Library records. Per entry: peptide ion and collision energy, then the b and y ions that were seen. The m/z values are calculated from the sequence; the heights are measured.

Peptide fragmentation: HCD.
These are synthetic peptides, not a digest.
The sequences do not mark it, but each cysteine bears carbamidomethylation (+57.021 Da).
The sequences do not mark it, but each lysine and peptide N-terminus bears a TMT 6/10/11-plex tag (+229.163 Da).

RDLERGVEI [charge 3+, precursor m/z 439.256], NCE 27
132.102 [47.9] <y1>; 193.639 [12.5] <b1^2>; 251.153 [100.0] <b2^2>; 261.145 [4.2] <y2>;
372.216 [14.6] <b4^2>; 450.267 [10.4] <b5^2>; 478.777 [4.2] <b6^2>; 528.312 [8.3] <b7^2>;
573.336 [8.3] <y5>; 592.833 [31.3] <b8^2>; 614.382 [4.2] <b3>; 702.378 [6.2] <y6>;
815.462 [27.1] <y7>

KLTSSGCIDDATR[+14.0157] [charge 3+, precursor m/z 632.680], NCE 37
189.135 [59.0] <y1>; 290.182 [5.0] <y2>; 294.218 [25.0] <b1^2>; 350.760 [20.0] <b2^2>;
361.219 [96.0] <y3>; 401.284 [38.0] <b3^2>; 432.698 [2.0] <y7^2>; 444.800 [23.0] <b4^2>;
476.246 [56.0] <y4>; 488.316 [17.0] <b5^2>; 516.826 [20.0] <b6^2>; 587.428 [7.0] <b1>;
591.273 [22.0] <y5>; 596.842 [70.0] <b7^2>; 653.384 [14.0] <b8^2>; 700.512 [3.0] <b2>;
704.357 [11.0] <y6>; 710.897 [56.0] <b9^2>; 768.411 [100.0] <b10^2>; 801.560 [2.0] <b3>;
803.929 [16.0] <b11^2>; 854.453 [7.0] <b12^2>; 864.388 [5.0] <y7>; 888.592 [1.0] <b4>;
921.409 [14.0] <y8>; 1008.441 [10.0] <y9>; 1032.645 [2.0] <b6>; 1095.474 [14.0] <y10>;
1192.676 [2.0] <b7>; 1196.521 [9.0] <y11>; 1309.605 [7.0] <y12>

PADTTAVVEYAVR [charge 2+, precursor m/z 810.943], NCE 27
175.119 [34.0] <y1>; 274.187 [2.0] <y2>; 345.224 [4.0] <y3>; 398.260 [15.0] <b2>;
508.288 [38.0] <y4>; 513.287 [100.0] <b3>; 614.335 [8.0] <b4>; 637.330 [4.0] <y5>;
715.382 [5.0] <b5>; 736.399 [5.0] <y6>; 786.419 [12.0] <b6>; 835.467 [4.0] <y7>;
885.488 [16.0] <b7>; 984.556 [10.0] <b8>; 1007.552 [5.0] <y9>; 1108.600 [46.0] <y10>;
1113.599 [21.0] <b9>; 1223.627 [7.0] <y11>; 1276.662 [3.0] <b10>; 1294.664 [4.0] <y12>;
1446.768 [9.0] <b12>